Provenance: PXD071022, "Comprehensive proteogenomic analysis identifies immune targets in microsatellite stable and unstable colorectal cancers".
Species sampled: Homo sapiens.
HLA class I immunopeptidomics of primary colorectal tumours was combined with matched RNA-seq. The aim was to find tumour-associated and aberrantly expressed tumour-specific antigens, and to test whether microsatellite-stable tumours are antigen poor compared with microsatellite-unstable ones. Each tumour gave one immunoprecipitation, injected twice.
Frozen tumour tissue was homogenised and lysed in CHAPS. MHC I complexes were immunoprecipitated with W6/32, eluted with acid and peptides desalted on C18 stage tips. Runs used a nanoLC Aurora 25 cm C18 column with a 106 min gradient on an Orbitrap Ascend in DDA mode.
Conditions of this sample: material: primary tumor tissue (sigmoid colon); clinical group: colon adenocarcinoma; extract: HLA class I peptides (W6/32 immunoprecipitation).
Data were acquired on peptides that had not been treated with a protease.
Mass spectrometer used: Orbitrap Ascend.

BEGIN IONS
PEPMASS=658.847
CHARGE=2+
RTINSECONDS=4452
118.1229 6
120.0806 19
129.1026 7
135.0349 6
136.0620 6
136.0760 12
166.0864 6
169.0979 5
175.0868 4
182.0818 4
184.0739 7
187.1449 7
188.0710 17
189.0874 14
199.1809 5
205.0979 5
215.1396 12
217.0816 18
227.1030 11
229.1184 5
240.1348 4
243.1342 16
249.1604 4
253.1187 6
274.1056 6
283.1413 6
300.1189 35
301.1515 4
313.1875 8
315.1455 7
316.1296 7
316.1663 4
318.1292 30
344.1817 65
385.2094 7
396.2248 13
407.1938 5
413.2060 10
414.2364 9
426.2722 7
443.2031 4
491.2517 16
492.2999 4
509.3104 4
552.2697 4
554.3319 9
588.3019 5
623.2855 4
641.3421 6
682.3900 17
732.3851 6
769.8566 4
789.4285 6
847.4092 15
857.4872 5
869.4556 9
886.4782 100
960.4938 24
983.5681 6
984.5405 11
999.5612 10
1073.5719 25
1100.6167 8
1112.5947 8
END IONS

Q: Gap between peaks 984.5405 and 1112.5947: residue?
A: The gap is 128.0542, which matches glutamine (Q), residue mass 128.0586.

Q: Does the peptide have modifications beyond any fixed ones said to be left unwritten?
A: No.

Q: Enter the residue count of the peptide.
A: The peptide has 11 residues.

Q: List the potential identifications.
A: SETLPSKIQQW (confidence 0.99)

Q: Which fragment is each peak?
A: 189.0874 a2 | 205.0979 y1 | 217.0816 b2 | 300.1189 b3-18 | 313.1875 internal-PSK | 315.1455 y2-18 | 316.1296 y2-17 | 318.1292 b3 | 344.1817 internal-ETL | 413.2060 b4-18 | 426.2722 internal-LPSK | 443.2031 y3-18 | 554.3319 internal-PSKIQ | 682.3900 internal-PSKIQQ | 789.4285 y6 | 869.4556 y7-17 | 886.4782 y7 | 984.5405 b9 | 999.5612 y8 | 1100.6167 y9 | 1112.5947 b10